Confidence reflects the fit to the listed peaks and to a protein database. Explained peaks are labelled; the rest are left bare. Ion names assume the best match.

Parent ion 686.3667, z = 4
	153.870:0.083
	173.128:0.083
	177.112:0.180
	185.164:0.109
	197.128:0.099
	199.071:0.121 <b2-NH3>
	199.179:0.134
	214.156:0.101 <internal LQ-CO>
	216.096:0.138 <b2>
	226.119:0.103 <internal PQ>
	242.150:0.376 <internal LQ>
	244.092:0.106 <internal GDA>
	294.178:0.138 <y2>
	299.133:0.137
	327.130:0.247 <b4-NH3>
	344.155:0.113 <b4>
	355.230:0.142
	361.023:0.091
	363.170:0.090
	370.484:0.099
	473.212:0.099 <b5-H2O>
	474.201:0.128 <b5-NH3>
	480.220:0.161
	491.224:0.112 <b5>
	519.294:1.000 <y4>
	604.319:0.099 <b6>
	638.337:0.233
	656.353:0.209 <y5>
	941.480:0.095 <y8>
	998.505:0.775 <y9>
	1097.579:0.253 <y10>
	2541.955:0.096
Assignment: QSGAFLSTSEGLILQLVGDAVHPQFK
ID confidence: 90%
Mods: none
Calculated monoisotopic mass: 2741.4388 Da
Intensity explained: 71%
Bonds covered: 10 of 25
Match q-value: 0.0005

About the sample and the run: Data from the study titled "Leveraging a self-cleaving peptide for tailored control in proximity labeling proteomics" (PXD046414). The biological source of the sample is Homo sapiens. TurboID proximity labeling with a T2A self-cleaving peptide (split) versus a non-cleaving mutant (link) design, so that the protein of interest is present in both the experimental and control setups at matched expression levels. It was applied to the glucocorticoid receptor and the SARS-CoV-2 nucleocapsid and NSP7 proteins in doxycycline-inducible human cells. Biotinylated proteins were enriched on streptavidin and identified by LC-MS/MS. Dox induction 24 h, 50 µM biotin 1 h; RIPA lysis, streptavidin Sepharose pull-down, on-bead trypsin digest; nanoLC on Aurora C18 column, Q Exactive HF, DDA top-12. Sample conditions: material: cells; extract: streptavidin pull-down of biotinylated proteins. Digestion enzyme: trypsin. Tandem mass spectra were obtained on Q Exactive HF. Multiply charged fragments may be listed at their singly charged m/z, since the data were charge-deconvoluted.